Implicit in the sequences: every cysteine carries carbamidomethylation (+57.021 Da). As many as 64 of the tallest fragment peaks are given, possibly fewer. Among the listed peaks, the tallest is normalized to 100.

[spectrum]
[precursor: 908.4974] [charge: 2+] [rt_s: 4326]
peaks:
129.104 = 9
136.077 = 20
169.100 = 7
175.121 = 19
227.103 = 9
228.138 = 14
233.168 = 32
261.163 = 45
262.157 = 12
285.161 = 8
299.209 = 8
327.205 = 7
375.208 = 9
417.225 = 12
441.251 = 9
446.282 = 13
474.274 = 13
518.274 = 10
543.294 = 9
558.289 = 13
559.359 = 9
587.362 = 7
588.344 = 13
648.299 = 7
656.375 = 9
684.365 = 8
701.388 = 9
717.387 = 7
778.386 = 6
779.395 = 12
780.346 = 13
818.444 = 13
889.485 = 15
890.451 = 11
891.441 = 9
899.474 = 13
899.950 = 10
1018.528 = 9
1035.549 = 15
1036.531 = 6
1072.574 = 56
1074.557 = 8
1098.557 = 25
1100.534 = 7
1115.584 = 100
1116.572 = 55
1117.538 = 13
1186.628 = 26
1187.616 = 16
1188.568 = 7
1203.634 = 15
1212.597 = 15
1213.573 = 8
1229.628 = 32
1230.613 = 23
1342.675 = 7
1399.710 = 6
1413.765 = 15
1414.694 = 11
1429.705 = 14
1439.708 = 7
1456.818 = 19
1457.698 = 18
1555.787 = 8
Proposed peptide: IFVGGLNPEATEEK(+43.01)IR (0.90)
Mods: carbamylation on K14
Elemental formula: C80H130N22O26
Calculated monoisotopic mass: 1814.9527 Da
Matched intensity: 46%
Bonds covered: 11 of 15
Neutral mass: 1814.980 Da
Residues whose order the peaks leave open: I1-F2, V3-G4, E13-I15
Interpreted peaks:
- y9, 1115.584
- b2, 261.163
- y10, 1229.628
- a2, 233.168
- y9-NH3, 1098.557
- y1, 175.121
- y7, 889.485
- y10-NH3, 1212.597
- int. LN, 228.138
- b5, 474.274
- y9²⁺, 558.289
- y6, 818.444
- a5, 446.282
- y4, 588.344
- precursor-H2O²⁺, 899.474
- int. PE, 227.103
- b7, 701.388
- y8, 1018.528
- b7-NH3, 684.365
- y14, 1555.787
- int. VGGL, 327.205
- y11, 1342.675
- y5, 717.387
- y13-NH3, 1439.708
- b6, 587.362
- y12, 1399.710

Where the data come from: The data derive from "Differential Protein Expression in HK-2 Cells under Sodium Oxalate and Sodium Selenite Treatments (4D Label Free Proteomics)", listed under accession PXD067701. Organism of origin: Homo sapiens. The protein sample was treated with trypsin for digestion. Setup: Q Exactive, HCD.